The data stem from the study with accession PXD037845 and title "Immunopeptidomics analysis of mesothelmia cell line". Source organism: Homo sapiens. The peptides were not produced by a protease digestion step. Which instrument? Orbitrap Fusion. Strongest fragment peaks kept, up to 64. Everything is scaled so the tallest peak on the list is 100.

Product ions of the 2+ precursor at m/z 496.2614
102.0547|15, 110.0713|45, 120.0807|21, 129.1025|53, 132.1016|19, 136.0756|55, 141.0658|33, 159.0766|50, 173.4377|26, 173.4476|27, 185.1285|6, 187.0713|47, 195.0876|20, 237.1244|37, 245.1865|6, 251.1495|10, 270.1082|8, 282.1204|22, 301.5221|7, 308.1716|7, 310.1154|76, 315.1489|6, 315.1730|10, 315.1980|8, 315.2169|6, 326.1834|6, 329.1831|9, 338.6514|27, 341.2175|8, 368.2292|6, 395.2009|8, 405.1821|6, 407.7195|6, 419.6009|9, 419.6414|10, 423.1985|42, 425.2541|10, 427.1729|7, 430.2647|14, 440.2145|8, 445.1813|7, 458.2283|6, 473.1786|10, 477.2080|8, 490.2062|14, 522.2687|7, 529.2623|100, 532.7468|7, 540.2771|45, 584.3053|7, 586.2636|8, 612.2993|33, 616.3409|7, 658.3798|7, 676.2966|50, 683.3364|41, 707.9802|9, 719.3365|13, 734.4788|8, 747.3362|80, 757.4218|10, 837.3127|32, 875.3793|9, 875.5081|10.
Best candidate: KEAEAM[Oxidation]ALL
How sure: very strong
Close rivals: none
PTMs: oxidation on M6 | Chemical formula: C42H74N10O15S | Error: +2.7 ppm | Cleavages seen: 6 of 8 | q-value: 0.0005 | Source protein: Alpha-soluble NSF attachment protein (NAPA, P54920) | Position in protein: 6-14 | Species: Homo sapiens | Measured neutral mass: 990.508 Da | Order taken from the database: K1-A3
Ions assigned: 529.2623 [b5]; 747.3362 [b7]; 676.2966 [b6]; 683.3364 [b7-CH4SO]; 612.2993 [b6-CH4SO]; 338.6514 [b6^2+]; 132.1016 [y1]; 102.0547 [immonium E]; 719.3365 [a7]; 329.1831 [b3]; 440.2145 [b4-H2O]; 245.1865 [y2]; 458.2283 [b4]